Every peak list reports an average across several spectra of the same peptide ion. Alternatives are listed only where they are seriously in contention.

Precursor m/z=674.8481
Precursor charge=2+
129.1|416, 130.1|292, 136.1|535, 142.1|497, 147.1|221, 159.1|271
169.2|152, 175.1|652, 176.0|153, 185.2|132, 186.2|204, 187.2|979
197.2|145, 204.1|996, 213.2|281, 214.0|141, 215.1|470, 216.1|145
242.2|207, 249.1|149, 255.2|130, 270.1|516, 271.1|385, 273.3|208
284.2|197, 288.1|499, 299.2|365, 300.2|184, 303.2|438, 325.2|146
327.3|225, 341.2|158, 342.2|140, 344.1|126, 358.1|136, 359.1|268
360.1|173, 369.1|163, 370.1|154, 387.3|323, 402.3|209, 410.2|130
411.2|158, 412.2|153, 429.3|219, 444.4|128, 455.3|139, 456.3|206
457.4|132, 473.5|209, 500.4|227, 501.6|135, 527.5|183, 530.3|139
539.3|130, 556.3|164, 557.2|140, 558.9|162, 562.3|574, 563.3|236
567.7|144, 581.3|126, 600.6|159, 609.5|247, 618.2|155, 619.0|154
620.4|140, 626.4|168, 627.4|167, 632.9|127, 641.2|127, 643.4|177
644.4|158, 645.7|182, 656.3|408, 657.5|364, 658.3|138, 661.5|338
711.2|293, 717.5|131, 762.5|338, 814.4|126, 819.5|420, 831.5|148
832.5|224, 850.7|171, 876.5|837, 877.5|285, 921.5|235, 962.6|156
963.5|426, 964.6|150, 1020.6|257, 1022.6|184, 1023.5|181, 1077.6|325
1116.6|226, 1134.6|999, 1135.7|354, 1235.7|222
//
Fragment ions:
mz,ion
129.1,y1-H2O
147.1,y1
186.2,y2-H2O
187.2,a2
197.2,b2-H2O
204.1,y2
215.1,b2
303.2,y3
402.3,y4
455.3,b6-H2O
530.3,b7
539.3,y12++
562.3,y5
563.3,y5 iso1
643.4,y6-H2O
661.5,y6
762.5,y7
819.5,y8
876.5,y9
877.5,y9 iso1
963.5,y10
964.6,y10 iso1
1020.6,y11
1077.6,y12
1116.6,y13-H2O
1134.6,y13
1135.7,y13 iso1
1235.7,y14
Sequences that fit:
1) ITGGGSGGTVC(cam)VVGK (prob. 99%)
Molecular formula: C55H97N17O20S; Calculated monoisotopic mass: 1347.6816 Da; Share of listed intensity explained: 41%; Order not fixed by the main ion series: none

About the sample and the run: organism=Zea mays. Spectra were acquired by HCD fragmentation. Fragment masses are of low resolution, good to about 0.5 m/z.